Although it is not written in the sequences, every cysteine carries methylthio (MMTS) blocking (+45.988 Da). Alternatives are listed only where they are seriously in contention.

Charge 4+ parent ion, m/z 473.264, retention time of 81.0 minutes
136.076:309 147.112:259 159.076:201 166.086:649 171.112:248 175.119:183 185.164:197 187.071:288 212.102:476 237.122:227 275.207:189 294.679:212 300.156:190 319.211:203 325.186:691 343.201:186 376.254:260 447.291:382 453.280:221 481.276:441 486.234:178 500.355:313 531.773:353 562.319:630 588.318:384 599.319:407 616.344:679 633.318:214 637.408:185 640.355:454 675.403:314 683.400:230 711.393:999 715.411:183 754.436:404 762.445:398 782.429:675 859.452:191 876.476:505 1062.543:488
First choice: YKPNLVLGENSLDATKK - confident
Modifications: none; Formula: C84H140N22O27; Share of listed intensity explained: 57%; Bond coverage: 10 of 16; From protein: Phosphatidylinositol-3-phosphatase SAC1 (SAC1, P32368); Observed mass: 1889.027 Da; Residues the ladder does not order: Y1-L5, G8-E9, N10-S11
Fragment matches: 136.076 [imm(Y)], 147.112 [y(1)], 159.076 [internal GE-CO], 171.112 [internal LG], 187.071 [internal GE], 212.102 [internal PN], 275.207 [y(2)], 300.156 [internal LGE], 325.186 [internal PNL], 376.254 [y(3)], 447.291 [y(4)], 453.280 [internal KPNL], 486.234 [b(4)-NH3], 531.773 [y(10)++], 562.319 [y(5)], 588.318 [y(11)++], 599.319 [b(5)-NH3], 616.344 [b(5)], 675.403 [y(6)], 715.411 [b(6)], 859.452 [y(8)-NH3], 876.476 [y(8)], 1062.543 [y(10)]

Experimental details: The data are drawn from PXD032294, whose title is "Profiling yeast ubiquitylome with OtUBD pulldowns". Sample origin: Saccharomyces cerevisiae. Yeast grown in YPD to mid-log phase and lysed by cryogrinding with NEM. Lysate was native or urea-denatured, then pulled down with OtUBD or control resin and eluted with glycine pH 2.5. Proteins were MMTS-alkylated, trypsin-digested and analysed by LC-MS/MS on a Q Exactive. Sample details: material: whole cell lysate, affinity pulldown eluate; medium: YPD; time: mid-exponential phase. The proteins underwent trypsin digestion. Acquisition was done on Q Exactive.